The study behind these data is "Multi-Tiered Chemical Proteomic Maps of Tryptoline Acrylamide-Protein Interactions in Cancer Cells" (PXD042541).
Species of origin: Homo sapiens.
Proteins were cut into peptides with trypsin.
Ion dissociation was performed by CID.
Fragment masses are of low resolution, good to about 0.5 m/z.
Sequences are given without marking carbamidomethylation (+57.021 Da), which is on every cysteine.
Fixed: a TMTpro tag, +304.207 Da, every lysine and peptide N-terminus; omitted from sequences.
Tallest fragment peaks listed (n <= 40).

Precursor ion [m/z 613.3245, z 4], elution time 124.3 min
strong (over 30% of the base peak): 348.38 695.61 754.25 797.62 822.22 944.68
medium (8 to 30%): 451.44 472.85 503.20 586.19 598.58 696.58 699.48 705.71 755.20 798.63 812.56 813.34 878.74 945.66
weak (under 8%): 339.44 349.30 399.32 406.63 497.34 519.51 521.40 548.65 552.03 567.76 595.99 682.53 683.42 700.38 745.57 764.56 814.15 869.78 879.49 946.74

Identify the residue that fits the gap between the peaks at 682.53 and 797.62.
With a residue mass of 115.03, aspartate (D) matches the gap of 115.09.

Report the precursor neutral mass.
2449.269 Da, calculated as (m/z − 1.00728) × 4.

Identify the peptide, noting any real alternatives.
TLYDFPGNDAEDLPFK
Confidence: 0.99
Next best: none found

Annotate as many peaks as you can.
y3²⁺ 348.38
y1 451.44
b2 519.51
y2 598.58
b3 682.53
y3 695.61
y3 isotope 696.58
y10²⁺ 705.71
y11²⁺ 754.25
b11²⁺ 764.56
b4 797.62
b4 isotope 798.63
b12²⁺ 822.22
b13²⁺ 878.74
b5 944.68
b5 isotope 945.66

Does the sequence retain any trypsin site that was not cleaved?
None.